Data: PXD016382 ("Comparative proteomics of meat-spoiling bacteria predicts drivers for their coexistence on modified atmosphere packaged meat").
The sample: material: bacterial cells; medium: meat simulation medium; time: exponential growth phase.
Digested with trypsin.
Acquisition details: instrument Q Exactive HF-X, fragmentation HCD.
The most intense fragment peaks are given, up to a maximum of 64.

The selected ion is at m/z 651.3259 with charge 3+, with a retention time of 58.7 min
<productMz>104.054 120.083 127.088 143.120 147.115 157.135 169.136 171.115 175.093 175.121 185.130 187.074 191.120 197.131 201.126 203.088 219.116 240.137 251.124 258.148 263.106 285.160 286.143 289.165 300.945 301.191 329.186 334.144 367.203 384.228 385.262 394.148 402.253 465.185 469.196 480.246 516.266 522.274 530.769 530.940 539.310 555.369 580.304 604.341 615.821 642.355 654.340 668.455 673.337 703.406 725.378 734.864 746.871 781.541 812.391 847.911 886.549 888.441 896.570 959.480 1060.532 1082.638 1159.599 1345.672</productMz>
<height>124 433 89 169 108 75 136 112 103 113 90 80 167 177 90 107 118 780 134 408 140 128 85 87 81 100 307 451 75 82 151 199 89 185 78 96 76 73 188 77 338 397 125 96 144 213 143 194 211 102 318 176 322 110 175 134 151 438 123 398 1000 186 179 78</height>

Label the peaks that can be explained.
175.121 (y1 +R), 289.165 (y2 +N), 402.253 (y3 +L), 539.310 (y4 +H), 654.340 (y5 +D), 725.378 (y6 +A), 888.441 (y7 +Y), 959.480 (y8 +A), 480.246 (y8^2), 1060.532 (y9 +T), 530.769 (y9^2), 1159.599 (y10 +V), 580.304 (y10^2), 615.821 (y11^2 +A), 1345.672 (y12 +D), 673.337 (y12^2), 746.871 (y13^2 +F), 812.391 (y14^2 +M), 847.911 (y15^2 +A), 258.148 (b3 +GSL), 329.186 (b4 +A), 240.137 (b3-18), 301.191 (a4), 143.120 (internal-AV-28), 157.135 (internal-LA-28), 171.115 (internal-AV), 175.093 (internal-AM-28), 185.130 (internal-LA), 187.074 (internal-DA), 201.126 (internal-SL), 203.088 (internal-AM), 263.106 (internal-FD), 286.143 (internal-DAV), 334.144 (internal-FDA), 394.148 (internal-MFD), 465.185 (internal-AMFD), 104.054 (immonium M), 120.083 (immonium F)

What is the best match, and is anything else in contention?
1) GSLAMFDAVTAYADHLNR, 99%

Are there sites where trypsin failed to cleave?
Zero missed sites.

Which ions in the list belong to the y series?
y1, y2, y3, y4, y5, y6, y7, y8, y9, y10, y11, y12, y13, y14 and y15.

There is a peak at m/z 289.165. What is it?
The annotation at m/z 289.165 is y2, which stands for the last 2 residues (NR), charge 1+.